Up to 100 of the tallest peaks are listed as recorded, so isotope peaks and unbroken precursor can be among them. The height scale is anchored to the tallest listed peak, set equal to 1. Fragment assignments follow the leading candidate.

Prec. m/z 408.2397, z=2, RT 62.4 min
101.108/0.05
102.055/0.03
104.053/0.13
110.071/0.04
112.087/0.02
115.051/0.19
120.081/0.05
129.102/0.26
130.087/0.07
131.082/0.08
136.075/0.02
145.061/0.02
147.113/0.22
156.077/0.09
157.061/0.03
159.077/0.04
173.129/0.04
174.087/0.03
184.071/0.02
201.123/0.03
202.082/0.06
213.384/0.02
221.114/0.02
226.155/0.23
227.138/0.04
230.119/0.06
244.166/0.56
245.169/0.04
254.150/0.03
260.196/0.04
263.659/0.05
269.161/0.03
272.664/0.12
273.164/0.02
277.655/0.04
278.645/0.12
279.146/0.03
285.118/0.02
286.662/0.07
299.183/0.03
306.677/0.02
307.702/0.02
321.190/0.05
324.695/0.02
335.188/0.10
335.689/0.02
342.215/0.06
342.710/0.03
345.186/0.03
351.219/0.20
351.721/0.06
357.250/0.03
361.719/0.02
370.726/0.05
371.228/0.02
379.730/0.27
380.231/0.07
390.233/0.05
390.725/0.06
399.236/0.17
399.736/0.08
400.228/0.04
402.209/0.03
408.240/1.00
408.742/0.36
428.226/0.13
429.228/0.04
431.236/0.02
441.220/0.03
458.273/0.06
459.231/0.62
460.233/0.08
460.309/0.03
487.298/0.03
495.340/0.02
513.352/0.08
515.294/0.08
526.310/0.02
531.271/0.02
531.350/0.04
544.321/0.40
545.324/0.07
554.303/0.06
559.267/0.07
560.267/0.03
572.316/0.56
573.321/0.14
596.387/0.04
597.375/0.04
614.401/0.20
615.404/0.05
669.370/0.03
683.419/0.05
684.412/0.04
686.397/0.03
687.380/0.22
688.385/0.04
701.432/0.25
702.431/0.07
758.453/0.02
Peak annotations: 147.113: y1 +K; 244.166: y2 +P; 357.250: y3 +I; 513.352: y4 +R; 614.401: y5 +T; 307.702: y5(2+); 701.432: y6 +S; 351.219: y6(2+); 758.453: y7 +G; 379.730: y7(2+); 115.051: b2 +GG; 202.082: b3 +S; 459.231: b5 +TR; 230.119: b5(2+); 572.316: b6 +I; 286.662: b6(2+); 669.370: b7 +P; 335.188: b7(2+); 129.102: y1-18; 130.087: y1-17; 226.155: y2-18; 227.138: y2-17; 495.340: y4-18; 596.387: y5-18; 597.375: y5-17; 683.419: y6-18; 342.215: y6-18(2+); 342.710: y6-17(2+); 370.726: y7-18(2+); 184.071: b3-18; 285.118: b4-18; 441.220: b5-18; 221.114: b5-18(2+); 554.303: b6-18; 277.655: b6-18(2+); 174.087: a3; 431.236: a5; 544.321: a6; 399.236: prec-18(2+); 408.240: prec(2+); 145.061: int GS; 345.186: int STR; 402.209: int GSTR; 458.273: int STRI; 101.108: K immonium; 112.087: R-17 immonium; 245.169: y2+i; 335.689: b7(2+)+i; 351.721: y6(2+)+i; 371.228: y7-18(2+)+i; 380.231: y7(2+)+i; 399.736: prec-18(2+)+i; 408.742: prec(2+)+i; 460.233: b5+i; 545.324: a6+i; 573.321: b6+i; 615.404: y5+i; 702.431: y6+i
Candidate sequences: {"GGSTRIPK": 0.99}
Error: -1.5 ppm; Matched intensity: 78%; Bond coverage: 7 of 7; Precursor neutral mass: 814.465 Da

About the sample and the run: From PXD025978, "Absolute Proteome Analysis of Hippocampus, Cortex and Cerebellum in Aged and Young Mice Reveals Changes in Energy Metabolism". The analysed material came from Mus musculus. Conditions of this sample: strain: C57BL/10J; extract: SDS lysate, MED FASP LysC and trypsin digest. The proteins had been digested by trypsin. Peptides were fragmented with HCD and the spectra were recorded on Q Exactive HF.